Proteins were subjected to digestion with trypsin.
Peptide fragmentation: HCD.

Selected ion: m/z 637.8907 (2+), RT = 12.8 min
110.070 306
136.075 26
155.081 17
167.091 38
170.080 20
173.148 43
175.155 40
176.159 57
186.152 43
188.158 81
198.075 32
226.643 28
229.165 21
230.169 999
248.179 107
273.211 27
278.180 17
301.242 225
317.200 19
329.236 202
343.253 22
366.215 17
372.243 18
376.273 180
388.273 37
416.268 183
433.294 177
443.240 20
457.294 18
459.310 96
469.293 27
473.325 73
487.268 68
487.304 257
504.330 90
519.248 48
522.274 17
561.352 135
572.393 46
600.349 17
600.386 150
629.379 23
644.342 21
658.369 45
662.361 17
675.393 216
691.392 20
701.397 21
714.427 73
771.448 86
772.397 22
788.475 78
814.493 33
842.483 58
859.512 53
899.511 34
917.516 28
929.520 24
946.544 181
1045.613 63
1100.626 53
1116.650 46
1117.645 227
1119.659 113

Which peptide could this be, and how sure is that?
(tmt)-VSAINGAGK(tmt)
Probability correct: 0.99

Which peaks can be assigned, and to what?
y1 376.273
y2 433.294
y3 504.330
y4 561.352
y5 675.393
y6 788.475
y7 859.512
y8 946.544
b1 329.236
b2 416.268
b3 487.304
b4 600.386
b5 714.427
b6 771.448
b7 842.483
b8 899.511
y5-NH3 658.369
y8-NH3 929.520
b3-H2O 469.293
a1 301.242
a2 388.273
a3 459.310
a4 572.393
a7 814.493
parent-NH3++ 629.379
whole tag 230.169

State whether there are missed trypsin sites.
There are none.

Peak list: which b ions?
b1, b2, b3, b4, b5, b6, b7 and b8.